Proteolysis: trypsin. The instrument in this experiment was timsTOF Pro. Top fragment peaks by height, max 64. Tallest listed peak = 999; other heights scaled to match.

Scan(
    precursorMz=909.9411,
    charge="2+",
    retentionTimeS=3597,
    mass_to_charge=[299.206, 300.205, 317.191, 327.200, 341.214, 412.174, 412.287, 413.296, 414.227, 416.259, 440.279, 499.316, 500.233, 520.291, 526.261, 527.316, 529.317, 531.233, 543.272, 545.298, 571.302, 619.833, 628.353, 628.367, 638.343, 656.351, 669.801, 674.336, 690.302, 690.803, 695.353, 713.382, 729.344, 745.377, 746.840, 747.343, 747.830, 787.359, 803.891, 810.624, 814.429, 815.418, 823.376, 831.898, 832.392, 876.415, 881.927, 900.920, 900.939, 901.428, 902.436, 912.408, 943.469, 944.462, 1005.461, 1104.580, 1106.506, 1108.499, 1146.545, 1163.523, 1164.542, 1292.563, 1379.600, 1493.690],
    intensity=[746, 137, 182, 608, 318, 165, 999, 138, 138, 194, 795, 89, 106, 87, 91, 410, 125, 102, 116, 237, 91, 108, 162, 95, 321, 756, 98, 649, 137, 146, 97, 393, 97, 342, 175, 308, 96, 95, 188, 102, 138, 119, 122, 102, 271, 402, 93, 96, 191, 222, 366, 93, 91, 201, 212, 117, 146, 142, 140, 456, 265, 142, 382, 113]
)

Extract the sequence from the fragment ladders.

Converting the precursor at m/z 909.9411 (2+) to neutral mass gives 1817.868 Da.

Starting from water plus a proton (19.018), the y series reads from the C-terminus:
y? 317.191: +298.173 = a gap, not read here
y? 416.259: +99.068 = V
y? 545.298: +129.039 = E
y? 674.336: +129.038 = E
y? 745.377: +71.041 = A
y? 876.415: +131.038 = M
y? 1005.461: +129.046 = E
y? 1106.506: +101.045 = T
y? 1163.523: +57.017 = G
y? 1292.563: +129.040 = E
y? 1379.600: +87.037 = S
Difference between MH+ and the last y ion: 439.27 = a gap, not read here

b fragments, read from the N-terminus, starting with one proton (1.007):
b? 327.200: +326.193 = a gap, not read here
b? 440.279: +113.079 = L/I
b? 527.316: +87.037 = S
b? 656.351: +129.035 = E
b? 713.382: +57.031 = G
b? 814.429: +101.047 = T
b? 943.469: +129.040 = E

From these steps alone: <gap 326.193>LSEGTEMAEEV<gap 298.173>. Read L as L or I.

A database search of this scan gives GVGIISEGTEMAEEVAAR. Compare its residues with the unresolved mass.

The gap of 326.193 is GVGI, calculated 326.195.
The gap of 298.173 is AAR, calculated 298.175.
Whole peptide: calculated 1817.883 Da, measured 1817.868.

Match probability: 99%
Marked peaks: 299.206 (a4), 317.191 (y3), 327.200 (b4), 412.287 (a5), 416.259 (y4), 440.279 (b5), 499.316 (a6), 527.316 (b6), 545.298 (y5), 638.343 (b7-H2O), 656.351 (b7), 674.336 (y6), 690.302 (y13++), 690.803 (y13++ iso1), 713.382 (b8), 745.377 (y7), 746.840 (y14++), 747.343 (y14++ iso1), 814.429 (b9), 823.376 (y16-NH3++), 831.898 (y16++), 876.415 (y8), 900.939 (parent-H2O++), 901.428 (parent-NH3++), 943.469 (b10), 1005.461 (y9), 1106.506 (y10), 1163.523 (y11), 1292.563 (y12), 1379.600 (y13)